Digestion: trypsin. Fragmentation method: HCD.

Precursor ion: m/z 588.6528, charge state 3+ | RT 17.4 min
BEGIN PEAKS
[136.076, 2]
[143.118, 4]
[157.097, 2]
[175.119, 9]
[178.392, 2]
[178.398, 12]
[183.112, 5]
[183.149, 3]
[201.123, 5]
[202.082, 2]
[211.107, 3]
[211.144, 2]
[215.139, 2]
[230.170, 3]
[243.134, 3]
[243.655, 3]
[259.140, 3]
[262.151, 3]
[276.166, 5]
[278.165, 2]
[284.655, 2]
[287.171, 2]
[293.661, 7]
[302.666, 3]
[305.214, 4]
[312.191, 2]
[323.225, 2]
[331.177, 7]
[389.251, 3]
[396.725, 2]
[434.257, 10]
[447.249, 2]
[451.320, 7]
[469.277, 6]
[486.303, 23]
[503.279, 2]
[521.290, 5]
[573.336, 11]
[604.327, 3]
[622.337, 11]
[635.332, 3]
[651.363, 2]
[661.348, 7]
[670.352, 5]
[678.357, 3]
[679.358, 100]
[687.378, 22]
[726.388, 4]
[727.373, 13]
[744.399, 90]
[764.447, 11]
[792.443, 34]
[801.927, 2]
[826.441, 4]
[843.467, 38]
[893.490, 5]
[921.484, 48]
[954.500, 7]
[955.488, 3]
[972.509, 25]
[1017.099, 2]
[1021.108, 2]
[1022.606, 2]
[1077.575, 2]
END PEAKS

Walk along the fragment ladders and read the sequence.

The precursor has m/z 588.6528 and charge 3+, which gives a neutral mass of 1762.937 Da.

y ladder, starting at 19.018 for water plus a proton, read from the C-terminus:
y1 175.119: +156.101 = R
y2 276.166: +101.047 = T
y3 389.251: +113.085 = L/I
y4 486.303: +97.052 = P
y5 573.336: +87.033 = S
y6 687.378: +114.042 = N
y7 744.399: +57.021 = G
y8 843.467: +99.068 = V
y9 972.509: +129.042 = E
Last y ion to whole peptide (MH+): 791.43 = an unresolved gap

From a start of one proton (1.007), the b ions read from the N-terminal end:
b1 434.257: +433.250 = E with the terminal +304.21
b2 521.290: +87.033 = S
b3 622.337: +101.047 = T
b4 679.358: +57.021 = G
b5 792.443: +113.085 = L/I
b6 921.484: +129.041 = E
b? 1077.575: +156.091 = a gap that may be R, or G + V (this step gives no order)

Result: (tmtpro)-ESTGIEVGNSPITR, 1762.939 Da (calculated). The ladders do not distinguish L from I.

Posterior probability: 0.99
Ions assigned: 679.358: b4, 744.399: y7, 921.484: b6, 843.467: y8, 792.443: b5, 972.509: y9, 486.303: y4, 687.378: y6, 727.373: y7-NH3, 573.336: y5, 764.447: a5, 622.337: b3, 434.257: b1, 175.119: y1, 954.500: y9-H2O, 661.348: b4-H2O, 469.277: y4-NH3, 893.490: a6, 670.352: y6-NH3, 276.166: y2, 521.290: b2, 726.388: y7-H2O, 826.441: y8-NH3, 305.214: intact tag, 955.488: y9-NH3, 243.655: y4²⁺, 389.251: y3, 183.149: internal PI-CO, 259.140: y2-NH3, 604.327: b3-H2O, 243.134: internal IE, 651.363: a4, 503.279: b2-H2O, 278.165: y5-H2O²⁺, 157.097: internal VG, 202.082: internal NS, 211.144: internal PI, 287.171: y5²⁺, 312.191: internal PIT, 1077.575: b8, 215.139: internal IT